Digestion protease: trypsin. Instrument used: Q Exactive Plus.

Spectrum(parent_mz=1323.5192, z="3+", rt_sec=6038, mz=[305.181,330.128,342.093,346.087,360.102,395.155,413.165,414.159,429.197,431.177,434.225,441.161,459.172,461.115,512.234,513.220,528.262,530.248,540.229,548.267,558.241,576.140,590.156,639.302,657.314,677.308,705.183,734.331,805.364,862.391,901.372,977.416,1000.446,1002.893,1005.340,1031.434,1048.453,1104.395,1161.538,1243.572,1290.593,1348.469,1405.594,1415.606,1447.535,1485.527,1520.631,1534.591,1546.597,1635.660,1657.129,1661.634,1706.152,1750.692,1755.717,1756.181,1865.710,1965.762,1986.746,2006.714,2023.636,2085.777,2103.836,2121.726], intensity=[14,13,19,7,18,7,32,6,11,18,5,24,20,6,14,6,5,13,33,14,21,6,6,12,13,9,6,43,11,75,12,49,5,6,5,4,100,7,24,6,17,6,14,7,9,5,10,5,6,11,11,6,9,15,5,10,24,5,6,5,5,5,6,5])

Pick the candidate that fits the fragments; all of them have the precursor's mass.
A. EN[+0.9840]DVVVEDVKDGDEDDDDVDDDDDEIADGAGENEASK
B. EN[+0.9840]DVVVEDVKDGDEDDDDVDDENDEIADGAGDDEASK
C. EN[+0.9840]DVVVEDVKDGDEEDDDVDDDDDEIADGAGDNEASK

(A)

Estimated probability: 0.95
Peak identities: 305.181 (y3), 330.128 (int(N[+0.9840]DV)), 342.093 (b3-H2O), 346.087 (int(DDD)), 360.102 (b3), 429.197 (int(N[+0.9840]DVV)), 431.177 (a4), 434.225 (y4), 441.161 (b4-H2O), 459.172 (b4), 461.115 (int(DDDD)), 530.248 (y5-H2O), 540.229 (b5-H2O), 548.267 (y5), 558.241 (b5), 639.302 (b6-H2O), 657.314 (b6), 677.308 (y6), 734.331 (y7), 805.364 (y8), 862.391 (y9), 901.372 (b8), 977.416 (y10), 1000.446 (b9), 1002.893 (b18 2+), 1031.434 (y11-NH3), 1048.453 (y11), 1161.538 (y12), 1243.572 (b11), 1290.593 (y13), 1405.594 (y14), 1415.606 (b13), 1520.631 (y15), 1534.591 (y29 2+), 1635.660 (y16), 1706.152 (y32 2+), 1750.692 (y17), 1865.710 (y18), 1986.746 (b18-H2O), 2103.836 (b19)